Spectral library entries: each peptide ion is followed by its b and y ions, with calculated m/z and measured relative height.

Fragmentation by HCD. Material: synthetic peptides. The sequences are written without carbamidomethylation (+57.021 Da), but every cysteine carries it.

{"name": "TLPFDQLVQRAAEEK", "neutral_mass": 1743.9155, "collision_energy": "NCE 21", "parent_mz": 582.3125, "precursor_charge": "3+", "x": [147.113, 215.139, 276.155, 416.220, 465.754, 586.325, 643.839, 717.373, 765.899], "RelativeIntensity": [3, 150, 13, 2, 2, 11, 19, 30, 999], "ann": ["y1", "b2", "y2", "y7++", "y8++", "y10++", "y11++", "y12++", "y13++"]}

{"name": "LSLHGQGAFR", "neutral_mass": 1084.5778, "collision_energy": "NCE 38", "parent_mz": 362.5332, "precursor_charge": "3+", "x": [175.119, 201.123, 322.187, 386.696, 393.224, 450.246, 578.305, 635.326, 772.385], "RelativeIntensity": [333, 37, 89, 236, 35, 192, 115, 999, 127], "ann": ["y1", "b2", "y2", "y7++", "y3", "y4", "y5", "y6", "y7"]}

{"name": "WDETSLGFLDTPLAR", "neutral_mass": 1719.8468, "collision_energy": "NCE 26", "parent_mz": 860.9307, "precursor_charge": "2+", "x": [175.119, 246.156, 302.114, 359.240, 431.156, 456.293, 532.204, 551.816, 557.341, 595.332, 619.236, 645.856, 672.367, 710.378, 732.320, 785.452, 789.341, 932.520, 936.410, 989.541, 1049.494, 1102.625, 1164.521, 1189.658, 1265.568, 1290.705, 1419.748, 1534.775, 1546.742], "RelativeIntensity": [45, 27, 110, 8, 119, 217, 71, 5, 230, 7, 45, 6, 236, 28, 75, 334, 28, 257, 38, 999, 26, 253, 30, 285, 18, 181, 94, 64, 5], "ann": ["y1", "y2", "b2", "y3", "b3", "y4", "b4", "y10++", "y5", "y11++", "b5", "y12++", "y6", "y13++", "b6", "y7", "b7", "y8", "b8", "y9", "b9", "y10", "b10", "y11", "b11", "y12", "y13", "y14", "b14"]}

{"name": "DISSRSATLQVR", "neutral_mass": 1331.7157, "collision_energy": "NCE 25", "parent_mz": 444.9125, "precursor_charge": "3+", "x": [175.119, 229.118, 258.169, 274.187, 308.692, 316.150, 402.246, 465.778, 509.294, 515.330, 552.810, 609.352, 616.378, 646.315, 687.415, 717.353, 774.447, 818.400], "RelativeIntensity": [10, 49, 5, 7, 2, 3, 25, 5, 44, 18, 999, 5, 15, 1, 2, 4, 5, 7], "ann": ["y1", "b2", "y4++", "y2", "y5++", "b3", "y3", "y8++", "y9++", "y4", "y10++", "y11++", "y5", "b6", "y6", "b7", "y7", "b8"]}

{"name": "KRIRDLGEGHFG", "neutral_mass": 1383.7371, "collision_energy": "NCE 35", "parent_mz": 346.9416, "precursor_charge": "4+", "x": [143.105, 185.468, 223.108, 223.810, 277.698, 280.512, 285.203, 302.130, 335.211, 360.167, 388.220, 391.753, 417.188, 420.264, 484.785, 494.236, 513.296, 546.231, 581.826, 603.252], "RelativeIntensity": [7, 22, 420, 132, 147, 17, 22, 13, 999, 244, 22, 75, 521, 639, 140, 15, 518, 105, 15, 56], "ann": ["b2++", "b4+++", "y2", "b5+++", "b4++", "b7+++", "b2", "y6++", "b5++", "y3", "b10+++", "b6++", "y4", "b7++", "b8++", "y9++", "b9++", "y5", "b10++", "y6"]}

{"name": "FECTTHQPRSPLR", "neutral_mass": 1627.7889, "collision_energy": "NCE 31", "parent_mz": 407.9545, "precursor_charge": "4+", "x": [175.119, 193.132, 277.118, 288.203, 330.858, 363.224, 364.540, 385.256, 398.223, 427.254, 437.149, 451.567, 472.288, 494.581, 495.783, 546.307, 596.831, 676.846, 725.442], "RelativeIntensity": [477, 13, 91, 27, 138, 439, 79, 63, 66, 421, 17, 340, 57, 112, 999, 751, 820, 130, 27], "ann": ["y1", "y3++", "b2", "y2", "y8+++", "y6++", "y9+++", "y3", "y10+++", "y7++", "b3", "y11+++", "y4", "y12+++", "y8++", "y9++", "y10++", "y11++", "y6"]}